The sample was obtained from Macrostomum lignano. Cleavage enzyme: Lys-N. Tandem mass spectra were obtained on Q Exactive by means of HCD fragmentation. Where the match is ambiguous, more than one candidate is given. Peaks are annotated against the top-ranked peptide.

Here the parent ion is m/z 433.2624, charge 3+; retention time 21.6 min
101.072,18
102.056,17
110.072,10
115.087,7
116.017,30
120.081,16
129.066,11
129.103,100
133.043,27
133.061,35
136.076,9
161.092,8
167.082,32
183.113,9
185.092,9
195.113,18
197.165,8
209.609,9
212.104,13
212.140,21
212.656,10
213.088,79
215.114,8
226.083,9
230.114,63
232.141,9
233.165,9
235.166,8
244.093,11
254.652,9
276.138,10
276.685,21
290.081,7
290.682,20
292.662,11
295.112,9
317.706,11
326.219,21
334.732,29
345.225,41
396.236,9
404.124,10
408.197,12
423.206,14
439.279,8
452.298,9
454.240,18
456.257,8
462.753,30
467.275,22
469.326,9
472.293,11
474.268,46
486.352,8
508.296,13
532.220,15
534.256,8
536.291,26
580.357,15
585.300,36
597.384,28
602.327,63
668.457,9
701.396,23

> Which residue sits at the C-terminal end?
G (glycine).

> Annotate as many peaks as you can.
* 232.141 = y2 +RG
* 345.225 = y3 +L
* 474.268 = y4 +E
* 602.327 = y5 +Q
* 701.396 = y6 +V
* 469.326 = b4
* 235.166 = b4(2+)
* 597.384 = b5 +Q
* 215.114 = y2-17
* 456.257 = y4-18
* 585.300 = y5-17
* 292.662 = y5-18(2+)
* 452.298 = b4-17
* 580.357 = b5-17
* 290.682 = b5-17(2+)
* 101.072 = Q immonium
* 102.056 = E immonium

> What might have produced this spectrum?
KRALQVQELRG
P(correct): 99%

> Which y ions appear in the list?
y2, y3, y4, y5 and y6.

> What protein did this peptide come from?
Rootletin (A0A1I8IN59), residues 645 to 655 (other genes whose proteins hold it: 4).

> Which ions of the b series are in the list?
b4 and b5.